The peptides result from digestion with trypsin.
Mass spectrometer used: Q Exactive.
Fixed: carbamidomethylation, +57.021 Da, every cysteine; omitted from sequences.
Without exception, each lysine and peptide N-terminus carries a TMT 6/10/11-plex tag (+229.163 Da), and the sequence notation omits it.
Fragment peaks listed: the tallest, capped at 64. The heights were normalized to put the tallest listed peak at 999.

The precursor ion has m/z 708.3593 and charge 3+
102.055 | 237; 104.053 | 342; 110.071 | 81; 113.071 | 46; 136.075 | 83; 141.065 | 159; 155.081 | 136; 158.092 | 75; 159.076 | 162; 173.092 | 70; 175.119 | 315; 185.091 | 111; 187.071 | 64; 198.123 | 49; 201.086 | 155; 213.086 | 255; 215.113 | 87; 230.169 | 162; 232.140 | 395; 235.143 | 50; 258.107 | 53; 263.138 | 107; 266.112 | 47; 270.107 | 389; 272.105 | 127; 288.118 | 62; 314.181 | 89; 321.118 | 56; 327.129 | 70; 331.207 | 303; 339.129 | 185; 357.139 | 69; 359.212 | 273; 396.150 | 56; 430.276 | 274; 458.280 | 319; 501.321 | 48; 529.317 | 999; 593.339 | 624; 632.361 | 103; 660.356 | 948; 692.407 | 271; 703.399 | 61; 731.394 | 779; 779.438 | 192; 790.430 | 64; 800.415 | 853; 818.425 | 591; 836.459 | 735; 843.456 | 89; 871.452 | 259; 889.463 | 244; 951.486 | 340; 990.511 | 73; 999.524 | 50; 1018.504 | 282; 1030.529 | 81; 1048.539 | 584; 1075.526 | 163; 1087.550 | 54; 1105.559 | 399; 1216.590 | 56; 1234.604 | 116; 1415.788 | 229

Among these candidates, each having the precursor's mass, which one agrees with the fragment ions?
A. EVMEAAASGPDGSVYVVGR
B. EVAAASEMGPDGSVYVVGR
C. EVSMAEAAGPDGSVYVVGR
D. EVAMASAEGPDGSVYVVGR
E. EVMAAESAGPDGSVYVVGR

Answer D: EVAMASAEGPDGSVYVVGR. Counting the matched b and y ions gives 15 for A, 16 for B, 15 for C, 21 for D and 17 for E.

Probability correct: 0.99
Ion assignments: b3 at 529.317; b4 at 660.356; b6-H2O at 800.415; b5 at 731.394; y8 at 836.459; y5 at 593.339; b6 at 818.425; y10 at 1048.539; y11 at 1105.559; y2 at 232.140; int(GPD) at 270.107; imm M at 104.053; y9 at 951.486; b2 at 458.280; y1 at 175.119; y3 at 331.207; b8 at 1018.504; y4 at 430.276; b1 at 359.212; y6 at 692.407; b7-H2O at 871.452; int(PD) at 213.086; b7 at 889.463; imm E at 102.055; y7 at 779.438; b9 at 1075.526; int(AS) at 159.076; whole tag at 230.169; int(AS-H2O) at 141.065; int(AE) at 201.086; int(GP) at 155.081; y12 at 1234.604; int(PD-CO) at 185.091; int(VY) at 263.138; a4 at 632.361; y3-NH3 at 314.181; y2-NH3 at 215.113; imm Y at 136.075; y10-H2O at 1030.529; y1-NH3 at 158.092; a8 at 990.511; int(GPDG) at 327.129; int(AE-CO) at 173.092; int(PDGS) at 357.139; int(EG) at 187.071; a6 at 790.430; int(SAE) at 288.118; a5 at 703.399; y12-H2O at 1216.590; y11-H2O at 1087.550; int(AEG) at 258.107; int(VY-CO) at 235.143; a3 at 501.321